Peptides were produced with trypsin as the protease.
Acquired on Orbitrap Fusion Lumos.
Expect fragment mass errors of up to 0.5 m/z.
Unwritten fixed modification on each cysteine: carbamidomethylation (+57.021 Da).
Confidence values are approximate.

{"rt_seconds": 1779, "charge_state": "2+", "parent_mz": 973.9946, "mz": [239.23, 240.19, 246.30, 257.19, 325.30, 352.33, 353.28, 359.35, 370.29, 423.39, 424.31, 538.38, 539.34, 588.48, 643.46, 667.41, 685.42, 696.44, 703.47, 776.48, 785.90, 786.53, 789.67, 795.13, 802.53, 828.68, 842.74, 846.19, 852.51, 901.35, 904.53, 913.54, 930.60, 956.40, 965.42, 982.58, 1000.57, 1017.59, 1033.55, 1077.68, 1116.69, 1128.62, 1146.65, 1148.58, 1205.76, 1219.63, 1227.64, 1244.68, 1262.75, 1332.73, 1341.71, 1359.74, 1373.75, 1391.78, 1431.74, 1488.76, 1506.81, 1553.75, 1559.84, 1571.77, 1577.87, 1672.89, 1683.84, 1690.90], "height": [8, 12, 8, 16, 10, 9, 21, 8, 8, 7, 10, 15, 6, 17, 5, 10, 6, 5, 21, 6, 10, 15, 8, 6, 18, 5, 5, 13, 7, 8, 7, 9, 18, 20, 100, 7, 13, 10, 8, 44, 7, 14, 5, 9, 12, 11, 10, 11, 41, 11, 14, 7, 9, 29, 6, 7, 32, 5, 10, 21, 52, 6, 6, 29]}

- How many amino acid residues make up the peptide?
  17 amino acid residues.

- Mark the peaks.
  b2-H2O 239.23
b2-NH3 240.19
y2 246.30
b2 257.19
b3-H2O 352.33
b3-NH3 353.28
y3 359.35
b3 370.29
b4-H2O 423.39
b4-NH3 424.31
b5-H2O 538.38
y5 588.48
b6-H2O 667.41
y12 2+ 696.44
y6 703.47
y14 2+ 789.67
b14 2+ 795.13
y7 802.53
y15 2+ 846.19
b8-H2O 852.51
y8-NH3 913.54
y8 930.60
precursor-H2O 2+ 965.42
b9-NH3 1000.57
b9 1017.59
y9 1077.68
b10-NH3 1128.62
y10 1205.76
b11-NH3 1227.64
b11 1244.68
y11 1262.75
b12-H2O 1341.71
b12 1359.74
y12-H2O 1373.75
y12 1391.78
y13-H2O 1488.76
y13 1506.81
y14-H2O 1559.84
b14-NH3 1571.77
y14 1577.87
y15-H2O 1672.89
b15-H2O 1683.84
y15 1690.90

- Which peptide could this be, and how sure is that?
  1. QQIADEGKFQVDNDLVK: 99%

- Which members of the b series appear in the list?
  b2, b3, b9, b11, b12 and b14.

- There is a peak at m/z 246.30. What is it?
  It is y2 at m/z 246.30: the last 2 residues (VK), charge 1+.